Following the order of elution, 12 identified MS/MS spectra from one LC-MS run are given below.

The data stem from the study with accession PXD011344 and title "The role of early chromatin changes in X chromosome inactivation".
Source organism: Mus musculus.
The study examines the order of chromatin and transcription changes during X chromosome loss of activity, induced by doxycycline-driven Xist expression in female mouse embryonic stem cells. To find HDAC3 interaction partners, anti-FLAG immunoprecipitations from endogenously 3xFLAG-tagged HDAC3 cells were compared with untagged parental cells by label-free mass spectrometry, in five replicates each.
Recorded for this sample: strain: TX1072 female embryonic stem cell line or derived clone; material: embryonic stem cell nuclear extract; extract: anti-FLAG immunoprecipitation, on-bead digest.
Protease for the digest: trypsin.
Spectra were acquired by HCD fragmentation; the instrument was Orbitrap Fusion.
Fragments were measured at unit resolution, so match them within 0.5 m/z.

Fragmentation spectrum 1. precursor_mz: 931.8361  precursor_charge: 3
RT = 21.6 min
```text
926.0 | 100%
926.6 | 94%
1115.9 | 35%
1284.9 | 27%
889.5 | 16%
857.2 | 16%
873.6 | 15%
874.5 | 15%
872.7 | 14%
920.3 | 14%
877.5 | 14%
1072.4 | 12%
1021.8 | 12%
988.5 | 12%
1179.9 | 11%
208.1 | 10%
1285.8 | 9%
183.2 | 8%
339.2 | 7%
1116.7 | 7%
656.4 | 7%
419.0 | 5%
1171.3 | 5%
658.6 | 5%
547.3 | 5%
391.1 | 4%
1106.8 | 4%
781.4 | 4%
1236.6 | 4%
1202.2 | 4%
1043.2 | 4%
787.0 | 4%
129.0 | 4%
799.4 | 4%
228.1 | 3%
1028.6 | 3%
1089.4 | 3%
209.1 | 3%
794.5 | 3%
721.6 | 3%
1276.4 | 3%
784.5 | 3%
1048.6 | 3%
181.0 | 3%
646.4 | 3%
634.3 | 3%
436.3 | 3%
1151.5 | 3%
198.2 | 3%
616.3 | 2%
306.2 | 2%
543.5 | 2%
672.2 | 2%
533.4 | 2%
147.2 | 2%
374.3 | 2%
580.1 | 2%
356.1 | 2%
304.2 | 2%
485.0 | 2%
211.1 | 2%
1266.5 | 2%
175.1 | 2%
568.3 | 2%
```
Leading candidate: QPPIQSTAGAVPVRNEKGEISMEKVK
How sure: probable, 90%
Also possible: n/a
PTMs: none
Precursor mass error: +0.4 ppm
Intensity explained: 50%
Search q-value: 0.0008
Protein match: Microfibrillar-associated protein 1A (Mfap1a, C0HKD8)
Position in protein: 10-35
Taxon: Mus musculus
Stretches of unproven order: P3-I4, A8-V11, P12-E23, K24-V25
Fragment matches: y1-H2O at 129.0, y1 at 147.2, a2 at 198.2, b2-H2O at 208.1, y2-H2O at 228.1, b3-NH3 at 306.2, y3 at 374.3, b4 at 436.3, b5-NH3 at 547.3, y5-H2O at 616.3, y24+++ at 857.2, y15++ at 872.7, b25-H2O+++ or b25-NH3+++ at 877.5, y25+++ at 889.5, parent-H2O+++ at 926.0, y19++ at 1021.8, y20++ at 1072.4, y21++ at 1115.9, y22++ at 1179.9, y24++ at 1284.9

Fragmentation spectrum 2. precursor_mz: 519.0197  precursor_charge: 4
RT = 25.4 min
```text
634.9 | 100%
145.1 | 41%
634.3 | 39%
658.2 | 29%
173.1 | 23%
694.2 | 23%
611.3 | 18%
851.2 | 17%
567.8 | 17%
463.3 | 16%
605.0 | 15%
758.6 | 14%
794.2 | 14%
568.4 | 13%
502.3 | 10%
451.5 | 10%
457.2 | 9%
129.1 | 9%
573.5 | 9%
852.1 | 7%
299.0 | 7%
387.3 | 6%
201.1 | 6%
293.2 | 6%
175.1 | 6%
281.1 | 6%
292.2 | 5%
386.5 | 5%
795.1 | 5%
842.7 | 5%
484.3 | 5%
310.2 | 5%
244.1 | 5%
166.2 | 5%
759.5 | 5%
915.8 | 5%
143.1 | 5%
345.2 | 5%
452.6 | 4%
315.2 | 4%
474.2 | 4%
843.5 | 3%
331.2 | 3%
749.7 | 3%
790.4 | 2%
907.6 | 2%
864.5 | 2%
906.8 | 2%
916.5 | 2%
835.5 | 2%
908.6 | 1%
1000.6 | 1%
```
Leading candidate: TAAENAEKIEDELKAERR
How sure: confident, 99%
Also possible: n/a
PTMs: none
Precursor mass error: -0.1 ppm
Intensity explained: 43%
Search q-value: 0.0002
Protein match: Leucine-rich repeat flightless-interacting protein 2 (Lrrfip2, Q91WK0)
Position in protein: 357-374
Taxon: Mus musculus
Stretches of unproven order: K8-I9, E10-D11, E12-E16
Fragment matches: a2 at 145.1, y2++ at 166.2, b2 at 173.1, y1 at 175.1, b3 at 244.1, y2 at 331.2, a4 at 345.2, y7++ at 451.5, y11+++ at 463.3, y14+++ at 567.8, y9++ at 573.5, y17+++ at 658.2, y11++ at 694.2, y12++ at 758.6, y13++ at 794.2, y14++ at 851.2, y15++ at 915.8

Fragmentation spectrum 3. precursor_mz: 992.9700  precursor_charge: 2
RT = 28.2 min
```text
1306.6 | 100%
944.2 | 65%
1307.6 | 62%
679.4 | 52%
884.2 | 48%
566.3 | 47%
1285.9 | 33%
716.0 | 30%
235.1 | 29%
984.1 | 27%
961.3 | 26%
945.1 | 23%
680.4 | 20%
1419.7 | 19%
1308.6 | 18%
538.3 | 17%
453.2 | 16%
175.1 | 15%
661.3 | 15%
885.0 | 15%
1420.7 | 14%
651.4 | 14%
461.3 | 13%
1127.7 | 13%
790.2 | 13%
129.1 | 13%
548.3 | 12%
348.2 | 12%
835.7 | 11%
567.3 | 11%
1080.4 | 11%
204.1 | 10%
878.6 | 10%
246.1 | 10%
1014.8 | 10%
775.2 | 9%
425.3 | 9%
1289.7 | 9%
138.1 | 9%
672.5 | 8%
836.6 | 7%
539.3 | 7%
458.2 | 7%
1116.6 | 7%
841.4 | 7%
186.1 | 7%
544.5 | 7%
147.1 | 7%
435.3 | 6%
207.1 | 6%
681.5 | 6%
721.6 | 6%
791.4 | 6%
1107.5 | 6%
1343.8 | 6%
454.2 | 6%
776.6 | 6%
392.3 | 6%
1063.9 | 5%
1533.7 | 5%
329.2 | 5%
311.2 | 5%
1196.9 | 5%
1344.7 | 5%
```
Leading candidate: MSPHLLPESDVNEQSSSK
How sure: confident, 99%
Also possible: n/a
PTMs: none
Precursor mass error: +2.4 ppm
Intensity explained: 53%
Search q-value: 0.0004
Protein match: Processing of 1, ribonuclease P/MRP family, (S. cerevisiae) (Pop1, Q8K205)
Position in protein: 61-78
Taxon: Mus musculus
Stretches of unproven order: M1-S2, S9-D10, V11-S17
Fragment matches: y1-H2O at 129.1, y1 at 147.1, a4 at 425.3, b4-H2O at 435.3, b4 at 453.2, b4 isotope at 454.2, a5 at 538.3, b5-H2O at 548.3, b5 at 566.3, b5 isotope at 567.3, a6 at 651.4, b6-H2O at 661.3, b6 at 679.4, b6 isotope at 680.4, b7 at 776.6, y15++ at 835.7, y8 at 878.6, y16++ at 884.2, parent-H2O++ at 984.1, y10 at 1080.4, b10 at 1107.5, y12 at 1306.6, y12 isotope at 1307.6, y13 at 1419.7, y13 isotope at 1420.7

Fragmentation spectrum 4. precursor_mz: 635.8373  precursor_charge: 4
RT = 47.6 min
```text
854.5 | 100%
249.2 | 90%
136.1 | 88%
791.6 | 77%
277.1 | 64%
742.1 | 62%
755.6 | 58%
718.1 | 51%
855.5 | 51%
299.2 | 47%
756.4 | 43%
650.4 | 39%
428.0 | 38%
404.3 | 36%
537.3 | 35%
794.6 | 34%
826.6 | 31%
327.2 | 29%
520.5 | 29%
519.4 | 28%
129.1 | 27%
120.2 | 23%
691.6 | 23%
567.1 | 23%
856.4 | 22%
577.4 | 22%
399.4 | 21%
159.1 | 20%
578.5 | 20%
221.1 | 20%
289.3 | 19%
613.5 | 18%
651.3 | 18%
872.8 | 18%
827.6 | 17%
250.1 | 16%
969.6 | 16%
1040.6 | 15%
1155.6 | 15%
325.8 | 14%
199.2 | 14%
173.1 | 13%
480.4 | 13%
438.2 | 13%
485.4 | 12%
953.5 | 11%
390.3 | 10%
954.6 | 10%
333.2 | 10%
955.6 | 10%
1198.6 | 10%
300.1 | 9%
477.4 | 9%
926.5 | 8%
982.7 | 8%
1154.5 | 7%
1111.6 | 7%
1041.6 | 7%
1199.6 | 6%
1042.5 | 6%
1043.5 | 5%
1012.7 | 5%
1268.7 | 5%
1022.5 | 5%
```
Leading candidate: YLIGWKKPEGTINSVGFMDTRK
How sure: confident, 99%
Also possible: n/a
PTMs: none
Precursor mass error: -2.2 ppm
Intensity explained: 62%
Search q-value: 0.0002
Protein match: Signal-induced proliferation-associated 1-like protein 1 (Sipa1l1, Q8C0T5)
Position in protein: 1462-1483
Taxon: Mus musculus
Stretches of unproven order: Y1-L2, G4-K7, P8-I12, T20-K22
Fragment matches: imm F at 120.2, y1-H2O at 129.1, imm Y at 136.1, imm W at 159.1, a2 at 249.2, b2 at 277.1, y5++ at 325.8, b3 at 390.3, y6++ at 399.4, y3 at 404.3, y7++ at 428.0, y8++ at 477.4, y4 at 519.4, y5 at 650.4, y5 isotope at 651.3, y19+++ at 718.1, b13-H2O++ at 742.1, y20+++ at 755.6, b14++ at 794.6, y15++ at 826.6, y7 at 854.5, y7 isotope at 855.5, b16++ at 872.8, y8 at 953.5, b8-NH3 at 969.6, y9-H2O at 1022.5, y9 at 1040.6, y9 isotope at 1041.6, y10 at 1154.5, b10-NH3 at 1155.6

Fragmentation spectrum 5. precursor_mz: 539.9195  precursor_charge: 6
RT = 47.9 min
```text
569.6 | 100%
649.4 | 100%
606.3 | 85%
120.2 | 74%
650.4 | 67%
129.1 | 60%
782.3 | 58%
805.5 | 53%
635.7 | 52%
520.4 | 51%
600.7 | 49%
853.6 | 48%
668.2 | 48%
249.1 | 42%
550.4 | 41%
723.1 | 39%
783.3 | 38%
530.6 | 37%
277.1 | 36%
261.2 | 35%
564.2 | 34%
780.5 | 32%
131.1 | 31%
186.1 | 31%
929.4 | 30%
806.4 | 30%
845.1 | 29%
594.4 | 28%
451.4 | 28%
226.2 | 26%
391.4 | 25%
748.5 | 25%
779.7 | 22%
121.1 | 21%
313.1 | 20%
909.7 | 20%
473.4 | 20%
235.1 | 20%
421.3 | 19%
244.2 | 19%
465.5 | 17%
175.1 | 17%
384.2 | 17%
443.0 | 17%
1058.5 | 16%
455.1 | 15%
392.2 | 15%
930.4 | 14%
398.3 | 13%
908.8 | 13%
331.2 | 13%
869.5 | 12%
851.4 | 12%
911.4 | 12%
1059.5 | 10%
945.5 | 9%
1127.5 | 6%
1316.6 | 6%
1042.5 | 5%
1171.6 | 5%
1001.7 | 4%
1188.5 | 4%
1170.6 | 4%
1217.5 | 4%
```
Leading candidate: FEKDFDFESANAQFNKEEIDREFHNK
How sure: confident, 99%
Also possible: n/a
PTMs: none
Precursor mass error: +1.3 ppm
Intensity explained: 43%
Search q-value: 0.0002
Protein match: Protein LSM14 homolog A (Lsm14a, Q8K2F8)
Position in protein: 291-316
Taxon: Mus musculus
Stretches of unproven order: F1-E2, K3-D6, E8-N11, A12-Q13, F14-N15, E18-I19, D20-F23, N25-K26
Fragment matches: imm F at 120.2, y1-H2O at 129.1, y2++ at 131.1, y2-NH3 at 244.2, a2 at 249.1, y2 at 261.2, b2 at 277.1, y3 at 398.3, b7++ at 465.5, y7++ at 473.4, y13+++ at 569.6, y9++ at 594.4, y15+++ at 635.7, y11++ at 723.1, b6 at 782.3, b6 isotope at 783.3, y13++ at 853.6, b7-H2O at 911.4, b7 at 929.4, b7 isotope at 930.4, y7 at 945.5, y16-NH3++ at 1001.7, b8 or y8 at 1058.5, b9-H2O at 1127.5, y9-NH3 at 1170.6, a10 at 1188.5, y10 at 1316.6

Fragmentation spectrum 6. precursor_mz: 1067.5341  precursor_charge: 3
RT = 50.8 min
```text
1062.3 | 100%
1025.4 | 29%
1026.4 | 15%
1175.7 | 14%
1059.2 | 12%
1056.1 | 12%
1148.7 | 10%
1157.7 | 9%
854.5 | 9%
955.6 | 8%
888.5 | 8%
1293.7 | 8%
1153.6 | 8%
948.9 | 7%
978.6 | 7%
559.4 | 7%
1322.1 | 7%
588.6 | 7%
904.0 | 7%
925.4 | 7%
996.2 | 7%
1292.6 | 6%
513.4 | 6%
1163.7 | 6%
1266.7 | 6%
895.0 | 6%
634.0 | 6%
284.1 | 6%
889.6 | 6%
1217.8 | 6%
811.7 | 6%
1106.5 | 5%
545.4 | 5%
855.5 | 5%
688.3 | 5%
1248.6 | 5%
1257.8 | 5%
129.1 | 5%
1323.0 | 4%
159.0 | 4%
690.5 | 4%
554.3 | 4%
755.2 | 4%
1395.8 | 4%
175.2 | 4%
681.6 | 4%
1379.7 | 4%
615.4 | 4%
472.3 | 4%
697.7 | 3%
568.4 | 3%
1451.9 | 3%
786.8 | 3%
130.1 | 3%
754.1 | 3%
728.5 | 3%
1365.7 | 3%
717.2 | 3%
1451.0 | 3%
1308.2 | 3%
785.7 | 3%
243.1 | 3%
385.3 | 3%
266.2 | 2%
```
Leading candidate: SERLELSYQSVSAENLQLQHSLESSTHK
How sure: confident, 99%
Also possible: n/a
PTMs: none
Precursor mass error: +1.8 ppm
Intensity explained: 38%
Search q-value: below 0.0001
Protein match: Protein Daple (Ccdc88c, Q6VGS5)
Position in protein: 751-778
Taxon: Mus musculus
Stretches of unproven order: S1-E5, S7-Y8, S10-V11, A13-L16, S21-L22, H27-K28
Fragment matches: y1-H2O at 129.1, y2-H2O at 266.2, y2 at 284.1, y3 at 385.3, y4 at 472.3, y9++ at 513.4, y5 at 559.4, b5 at 615.4, y11++ at 634.0, y6 at 688.3, b12++ at 690.5, b6 at 728.5, y8 at 888.5, y8 isotope at 889.6, b16-H2O++ at 895.0, b16++ at 904.0, b8 at 978.6, y9 at 1025.4, y9 isotope at 1026.4, b9 at 1106.5, y10 at 1153.6, b10-H2O at 1175.7, y11 at 1266.7, b11 at 1292.6, y23++ at 1293.7, b12 at 1379.7

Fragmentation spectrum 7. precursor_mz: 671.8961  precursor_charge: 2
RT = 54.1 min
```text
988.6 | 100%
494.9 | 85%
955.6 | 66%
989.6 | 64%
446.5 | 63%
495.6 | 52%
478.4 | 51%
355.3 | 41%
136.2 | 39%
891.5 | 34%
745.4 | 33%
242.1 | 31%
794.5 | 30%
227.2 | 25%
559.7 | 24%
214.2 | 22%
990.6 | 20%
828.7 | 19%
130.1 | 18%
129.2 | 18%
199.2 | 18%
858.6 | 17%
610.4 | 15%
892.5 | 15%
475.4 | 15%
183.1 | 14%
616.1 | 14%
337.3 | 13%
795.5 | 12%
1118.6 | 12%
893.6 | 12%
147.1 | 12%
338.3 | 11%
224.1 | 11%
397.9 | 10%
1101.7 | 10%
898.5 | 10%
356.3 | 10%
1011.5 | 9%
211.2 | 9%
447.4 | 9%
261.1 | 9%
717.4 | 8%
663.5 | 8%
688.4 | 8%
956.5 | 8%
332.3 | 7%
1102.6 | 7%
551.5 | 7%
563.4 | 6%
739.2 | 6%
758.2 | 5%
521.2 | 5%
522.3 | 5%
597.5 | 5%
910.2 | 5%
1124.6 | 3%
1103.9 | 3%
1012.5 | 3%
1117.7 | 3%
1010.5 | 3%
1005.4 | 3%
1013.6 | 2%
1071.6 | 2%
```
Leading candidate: QLLPPPSPQLPR
How sure: confident, 99%
Also possible: n/a
PTMs: none
Precursor mass error: +0.6 ppm
Intensity explained: 48%
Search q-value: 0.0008
Protein match: KN motif and ankyrin repeat domains 1 (Kank1, E9Q238)
Position in protein: 138-149
Taxon: Mus musculus
Stretches of unproven order: Q1-L2, P6-S7, P8-L10, P11-R12
Fragment matches: a2 at 214.2, b2-H2O at 224.1, b2 at 242.1, b3-H2O at 337.3, b3 at 355.3, b3 isotope at 356.3, y7++ at 397.9, y8++ at 446.5, y9++ at 494.9, y10++ at 551.5, y5 at 610.4, y7 at 794.5, y7 isotope at 795.5, y8 at 891.5, y8 isotope at 892.5, y9 at 988.6, y9 isotope at 989.6, b10 at 1071.6, y10 at 1101.7, y10 isotope at 1102.6

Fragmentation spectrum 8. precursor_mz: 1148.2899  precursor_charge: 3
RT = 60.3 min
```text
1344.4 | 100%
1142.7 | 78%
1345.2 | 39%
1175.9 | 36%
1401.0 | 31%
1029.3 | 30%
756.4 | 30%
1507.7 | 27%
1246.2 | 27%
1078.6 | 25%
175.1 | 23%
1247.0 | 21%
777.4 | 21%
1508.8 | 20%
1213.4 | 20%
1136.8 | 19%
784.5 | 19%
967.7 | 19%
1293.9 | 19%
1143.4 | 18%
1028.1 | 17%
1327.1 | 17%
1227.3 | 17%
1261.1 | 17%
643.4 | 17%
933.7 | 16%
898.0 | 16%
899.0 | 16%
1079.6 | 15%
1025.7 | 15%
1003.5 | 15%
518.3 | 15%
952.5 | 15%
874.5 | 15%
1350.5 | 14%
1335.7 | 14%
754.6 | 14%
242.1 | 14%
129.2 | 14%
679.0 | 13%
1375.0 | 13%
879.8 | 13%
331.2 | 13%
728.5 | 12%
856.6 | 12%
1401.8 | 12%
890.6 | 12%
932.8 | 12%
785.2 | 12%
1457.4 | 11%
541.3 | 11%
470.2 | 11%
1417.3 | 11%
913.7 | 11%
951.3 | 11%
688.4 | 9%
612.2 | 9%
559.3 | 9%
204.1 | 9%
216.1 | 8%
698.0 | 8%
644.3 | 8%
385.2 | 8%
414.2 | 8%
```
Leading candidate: TKDGQILPVPNVVVRDVACGANHTLVLDSQKR
How sure: probable, 90%
Also possible: n/a
PTMs: none
Precursor mass error: -1.0 ppm
Intensity explained: 35%
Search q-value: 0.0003
Protein match: Protein RCC2 (Rcc2, Q8BK67)
Position in protein: 317-348
Taxon: Mus musculus
Stretches of unproven order: T1-Q5, P8-V9, P10-D16, V17-C19, A21-D28, S29-K31
Fragment matches: y1 at 175.1, b4-NH3 at 385.2, y3-NH3 at 414.2, y4 at 518.3, b6 at 643.4, b6 isotope at 644.3, b20+++ at 688.4, y6-H2O or a7 at 728.5, b7 at 756.4, y16++ at 856.6, b9 at 952.5, b19++ at 1003.5, parent-H2O+++ at 1142.7, y23++ at 1246.2, y25++ at 1344.4, y26++ at 1401.0, y27++ at 1457.4

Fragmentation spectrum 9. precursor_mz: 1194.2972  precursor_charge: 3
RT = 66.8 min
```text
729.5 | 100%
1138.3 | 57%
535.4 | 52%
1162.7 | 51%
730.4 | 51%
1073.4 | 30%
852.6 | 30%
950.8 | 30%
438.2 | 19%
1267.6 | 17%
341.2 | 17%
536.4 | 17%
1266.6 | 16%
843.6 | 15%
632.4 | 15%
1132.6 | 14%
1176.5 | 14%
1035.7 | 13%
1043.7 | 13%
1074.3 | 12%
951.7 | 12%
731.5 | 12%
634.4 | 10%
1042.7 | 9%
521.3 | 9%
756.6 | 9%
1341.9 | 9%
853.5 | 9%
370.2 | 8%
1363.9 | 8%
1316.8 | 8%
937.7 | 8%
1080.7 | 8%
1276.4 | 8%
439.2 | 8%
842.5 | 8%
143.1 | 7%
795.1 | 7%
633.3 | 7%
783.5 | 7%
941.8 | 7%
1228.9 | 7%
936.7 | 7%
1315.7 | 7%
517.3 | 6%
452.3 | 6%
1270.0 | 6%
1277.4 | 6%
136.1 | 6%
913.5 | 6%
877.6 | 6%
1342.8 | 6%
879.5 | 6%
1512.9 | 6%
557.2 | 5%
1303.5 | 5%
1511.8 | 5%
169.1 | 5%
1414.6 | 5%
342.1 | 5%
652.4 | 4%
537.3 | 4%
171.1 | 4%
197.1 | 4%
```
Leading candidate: AVPSGQSQTGAVTHDPPQDPVPVSSVSLIPPPPPPK
How sure: probable, 90%
Also possible: n/a
PTMs: none
Precursor mass error: +3.5 ppm
Intensity explained: 45%
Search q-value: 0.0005
Protein match: Rho GTPase-activating protein 32 (Arhgap32, Q811P8)
Position in protein: 1004-1039
Taxon: Mus musculus
Stretches of unproven order: A1-V2, P3-G10, A11-D15, P16-V21, P22-V23, S25-V26, S27-L28, P34-K36
Fragment matches: a2 at 143.1, b2 at 171.1, y3 at 341.2, y4 at 438.2, y4 isotope at 439.2, y5-H2O at 517.3, y5 at 535.4, y5 isotope at 536.4, y6 at 632.4, y6 isotope at 633.3, y7 at 729.5, y7 isotope at 730.4, y15++ at 756.6, y8 at 842.5, b10 at 913.5, b21++ at 1035.7, y10 at 1042.7, y21++ at 1073.4, y12 at 1228.9, b26++ at 1270.0, y13 at 1315.7, y15 at 1511.8

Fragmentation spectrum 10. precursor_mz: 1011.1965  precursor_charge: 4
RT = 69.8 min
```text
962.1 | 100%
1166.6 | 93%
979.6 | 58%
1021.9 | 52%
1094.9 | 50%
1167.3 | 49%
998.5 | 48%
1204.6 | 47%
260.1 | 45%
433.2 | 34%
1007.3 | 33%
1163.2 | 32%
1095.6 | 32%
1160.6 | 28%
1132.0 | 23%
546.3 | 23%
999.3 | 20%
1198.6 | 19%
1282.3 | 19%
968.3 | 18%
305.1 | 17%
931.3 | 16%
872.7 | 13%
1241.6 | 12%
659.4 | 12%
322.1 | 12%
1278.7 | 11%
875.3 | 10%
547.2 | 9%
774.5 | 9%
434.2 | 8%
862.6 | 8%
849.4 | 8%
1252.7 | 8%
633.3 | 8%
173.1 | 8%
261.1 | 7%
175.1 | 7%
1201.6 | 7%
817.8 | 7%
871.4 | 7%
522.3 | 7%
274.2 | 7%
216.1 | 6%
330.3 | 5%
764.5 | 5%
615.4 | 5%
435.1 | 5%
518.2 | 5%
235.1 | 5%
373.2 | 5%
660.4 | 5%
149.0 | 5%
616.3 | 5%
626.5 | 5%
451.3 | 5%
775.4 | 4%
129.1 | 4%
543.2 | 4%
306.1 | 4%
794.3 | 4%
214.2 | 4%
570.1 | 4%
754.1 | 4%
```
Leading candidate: (ac)-MMQISQGTMGPPWHQSYHSSSSTSDLSNYDHAYLR
How sure: probable, 90%
Also possible: n/a
PTMs: acetylation on the N-terminus
Precursor mass error: +1.3 ppm
Intensity explained: 37%
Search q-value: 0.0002
Protein match: Protein Shroom3 (Shroom3, Q9QXN0)
Position in protein: 176-210
Taxon: Mus musculus
Stretches of unproven order: M1-M2, G7-G10, P12-D25, L26-Y29, Y33-L34
Fragment matches: y1 at 175.1, b2 at 305.1, y5++ at 330.3, b3 at 433.2, b3 isotope at 434.2, y3 at 451.3, y4 at 522.3, b4 at 546.3, b4 isotope at 547.2, y10++ at 626.5, b5 at 633.3, y5 at 659.4, y5 isotope at 660.4, y6 at 774.5, y6 isotope at 775.4, b25+++ at 931.3, y25+++ at 979.6, y29+++ at 1094.9, y31+++ at 1166.6, b11 at 1204.6

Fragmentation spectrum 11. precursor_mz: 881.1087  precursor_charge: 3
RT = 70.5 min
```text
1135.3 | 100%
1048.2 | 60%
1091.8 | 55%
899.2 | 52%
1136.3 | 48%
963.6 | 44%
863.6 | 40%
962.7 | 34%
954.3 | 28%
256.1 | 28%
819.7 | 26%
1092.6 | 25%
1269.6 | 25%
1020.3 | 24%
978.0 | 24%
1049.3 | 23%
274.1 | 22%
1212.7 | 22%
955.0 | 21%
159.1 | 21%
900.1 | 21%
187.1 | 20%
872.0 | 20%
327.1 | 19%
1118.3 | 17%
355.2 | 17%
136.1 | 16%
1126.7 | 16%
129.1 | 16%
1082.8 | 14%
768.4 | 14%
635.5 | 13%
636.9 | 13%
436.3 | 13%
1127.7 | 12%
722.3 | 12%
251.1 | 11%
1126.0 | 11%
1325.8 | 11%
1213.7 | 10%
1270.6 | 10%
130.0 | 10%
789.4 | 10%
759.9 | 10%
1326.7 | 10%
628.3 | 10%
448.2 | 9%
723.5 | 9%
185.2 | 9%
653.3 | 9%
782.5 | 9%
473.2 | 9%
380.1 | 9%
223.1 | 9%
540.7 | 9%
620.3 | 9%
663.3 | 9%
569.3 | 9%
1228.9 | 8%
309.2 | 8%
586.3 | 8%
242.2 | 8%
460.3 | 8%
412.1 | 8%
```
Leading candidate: ADSVSSGLQAGDEVIHINEVALSSSR
How sure: probable, 90%
Also possible: n/a
PTMs: none
Precursor mass error: +2.0 ppm
Intensity explained: 44%
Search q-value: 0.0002
Protein match: Shroom family member 3 (Shroom3, E9QMY5)
Position in protein: 62-87
Taxon: Mus musculus
Stretches of unproven order: A1-D2, G7-Q9, G11-V14, H16-I17, N18-V20, A21-L22, S23-R26
Fragment matches: a2 at 159.1, b2 at 187.1, b3-H2O at 256.1, b3 at 274.1, b4-H2O at 355.2, y4 at 436.3, b5 at 460.3, b7-H2O at 586.3, y6 at 620.3, y16++ at 863.6, y17++ at 899.2, y9 at 962.7, y20++ at 1048.2, y21++ at 1091.8, y22++ at 1135.3, y11 at 1212.7, y11 isotope at 1213.7, y12 at 1325.8, y12 isotope at 1326.7

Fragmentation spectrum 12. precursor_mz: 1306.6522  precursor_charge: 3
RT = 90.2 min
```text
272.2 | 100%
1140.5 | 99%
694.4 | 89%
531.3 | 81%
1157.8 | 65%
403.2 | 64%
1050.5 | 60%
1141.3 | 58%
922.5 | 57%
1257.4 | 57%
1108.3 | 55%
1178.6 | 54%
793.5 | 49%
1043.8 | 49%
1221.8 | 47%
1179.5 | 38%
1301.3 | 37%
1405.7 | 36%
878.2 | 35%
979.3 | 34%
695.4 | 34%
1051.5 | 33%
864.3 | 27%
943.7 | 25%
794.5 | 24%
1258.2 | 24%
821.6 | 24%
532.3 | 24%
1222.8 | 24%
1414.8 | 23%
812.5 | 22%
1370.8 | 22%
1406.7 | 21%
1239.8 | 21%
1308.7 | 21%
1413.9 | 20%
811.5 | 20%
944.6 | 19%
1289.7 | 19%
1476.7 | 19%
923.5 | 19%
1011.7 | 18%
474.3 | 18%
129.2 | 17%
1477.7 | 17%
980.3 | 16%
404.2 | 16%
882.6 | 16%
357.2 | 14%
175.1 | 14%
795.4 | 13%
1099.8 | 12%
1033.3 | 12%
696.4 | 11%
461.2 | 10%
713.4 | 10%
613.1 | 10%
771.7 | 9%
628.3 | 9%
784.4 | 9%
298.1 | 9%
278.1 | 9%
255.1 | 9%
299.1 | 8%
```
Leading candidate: LKDINKVAEDLESEGLMAEEVQAVQQQEVYGAMPR
How sure: confident, 98%
Also possible: n/a
PTMs: none
Precursor mass error: +4.1 ppm
Intensity explained: 71%
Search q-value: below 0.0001
Protein match: Spectrin alpha chain, non-erythrocytic 1 (Sptan1, P16546)
Position in protein: 1147-1181
Taxon: Mus musculus
Stretches of unproven order: L1-D3, I4-V7, D10-L11, E12-G15, V24-Q25
Fragment matches: y1 at 175.1, y2-NH3 at 255.1, y2 at 272.2, b3 at 357.2, y3 at 403.2, y3 isotope at 404.2, y4 at 474.3, y5 at 531.3, y5 isotope at 532.3, y6 at 694.4, y6 isotope at 695.4, y7 at 793.5, b7 at 811.5, b15++ at 821.6, b16++ at 878.2, b8 at 882.6, y8 at 922.5, y8 isotope at 923.5, b17++ at 943.7, b18++ at 979.3, b9 at 1011.7, b19++ at 1043.8, y9 at 1050.5, y9 isotope at 1051.5, b20++ at 1108.3, b21++ at 1157.8, y10 at 1178.6, y10 isotope at 1179.5, b22++ at 1221.8, b11 at 1239.8, b23++ at 1257.4, y11-NH3 at 1289.7, b25++ at 1370.8, y12 at 1405.7, y12 isotope at 1406.7, y13 at 1476.7, y13 isotope at 1477.7